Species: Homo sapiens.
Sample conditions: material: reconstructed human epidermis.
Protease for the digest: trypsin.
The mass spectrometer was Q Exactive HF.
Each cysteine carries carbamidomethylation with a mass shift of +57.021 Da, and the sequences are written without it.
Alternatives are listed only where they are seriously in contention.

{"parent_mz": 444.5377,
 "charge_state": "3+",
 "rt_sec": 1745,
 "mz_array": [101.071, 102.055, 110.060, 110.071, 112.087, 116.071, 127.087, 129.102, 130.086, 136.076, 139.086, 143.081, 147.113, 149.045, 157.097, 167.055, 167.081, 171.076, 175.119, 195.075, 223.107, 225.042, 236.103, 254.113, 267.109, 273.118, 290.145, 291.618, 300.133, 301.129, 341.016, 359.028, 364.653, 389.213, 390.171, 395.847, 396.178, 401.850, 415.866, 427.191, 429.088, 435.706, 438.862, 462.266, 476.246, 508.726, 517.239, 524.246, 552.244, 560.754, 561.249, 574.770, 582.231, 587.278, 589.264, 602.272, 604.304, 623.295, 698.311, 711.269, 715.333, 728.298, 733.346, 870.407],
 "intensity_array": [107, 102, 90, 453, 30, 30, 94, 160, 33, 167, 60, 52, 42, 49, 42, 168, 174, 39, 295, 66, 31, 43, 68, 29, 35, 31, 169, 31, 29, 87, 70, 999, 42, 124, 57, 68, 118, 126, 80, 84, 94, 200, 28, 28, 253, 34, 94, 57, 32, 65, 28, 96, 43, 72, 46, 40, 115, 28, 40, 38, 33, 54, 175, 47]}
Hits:
- (+26.02)-QGSYHEQSVDR | highly likely, 85%
Error: +0.8 ppm
Intensity explained: 52%
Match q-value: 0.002
Precursor neutral mass: 1330.591 Da
Residues whose order the peaks leave open: none
Identified fragments: immonium Q 101.07, immonium E 102.06, immonium H 110.07, immonium R-NH3 112.09, a1 127.09, immonium Y 136.08, y1 175.12, b2-NH3 195.08, int HE 267.11, y2-NH3 273.12, y2 290.15, b5-NH3^2+ 291.62, b5^2+ 300.13, int YH 301.13, b6^2+ 364.65, y3 389.21, y7-NH3^2+ 427.19, y7^2+ 435.71, p-NH3^3+ 438.86, y4 476.25, y8-NH3^2+ 508.73, y8^2+ 517.24, y9-NH3^2+ 552.24, y9^2+ 560.75, b5-NH3 582.23, y5-NH3 587.28, y10^2+ 589.26, y5 604.30, b6-NH3 711.27, y6-H2O 715.33, b6 728.30, y6 733.35, y7 870.41